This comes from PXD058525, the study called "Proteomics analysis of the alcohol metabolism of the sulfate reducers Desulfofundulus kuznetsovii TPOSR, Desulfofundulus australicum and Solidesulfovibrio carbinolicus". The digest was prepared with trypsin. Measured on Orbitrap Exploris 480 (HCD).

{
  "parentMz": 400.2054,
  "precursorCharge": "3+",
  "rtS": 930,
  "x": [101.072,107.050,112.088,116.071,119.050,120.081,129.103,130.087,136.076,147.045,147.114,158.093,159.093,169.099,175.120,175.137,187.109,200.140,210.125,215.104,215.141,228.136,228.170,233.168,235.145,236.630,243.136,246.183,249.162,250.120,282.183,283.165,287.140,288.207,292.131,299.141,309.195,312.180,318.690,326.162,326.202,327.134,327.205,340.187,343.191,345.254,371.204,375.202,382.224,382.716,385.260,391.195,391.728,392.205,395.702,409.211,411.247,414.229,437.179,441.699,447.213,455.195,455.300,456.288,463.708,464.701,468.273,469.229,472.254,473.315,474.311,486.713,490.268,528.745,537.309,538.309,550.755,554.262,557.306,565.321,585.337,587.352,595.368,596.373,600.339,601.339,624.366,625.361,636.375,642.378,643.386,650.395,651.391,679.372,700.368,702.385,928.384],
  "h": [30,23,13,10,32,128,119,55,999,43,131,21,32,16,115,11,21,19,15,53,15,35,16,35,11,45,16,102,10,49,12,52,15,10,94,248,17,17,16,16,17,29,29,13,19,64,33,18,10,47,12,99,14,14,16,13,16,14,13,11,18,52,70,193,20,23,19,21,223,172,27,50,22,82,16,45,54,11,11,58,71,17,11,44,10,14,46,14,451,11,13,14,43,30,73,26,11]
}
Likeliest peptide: NYLENPGVHR
Probability: 0.98
PTMs: none; Formula: C52H79N17O16; Calculated monoisotopic mass: 1197.5891 Da; Bonds covered: 7 of 9; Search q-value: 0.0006; Measured neutral mass: 1197.594 Da; Order not shown by the fragments: N1-L3
Interpreted peaks: 112.088 R-NH3 immonium, 136.076 Y immonium, 158.093 y1-NH3, 175.120 y1, 250.120 a2, 283.165 y5(2+), 312.180 y2, 340.187 y6(2+), 391.195 b3, 395.702 y7-H2O(2+), 411.247 y3, 468.273 y4, 565.321 y5, 679.372 y6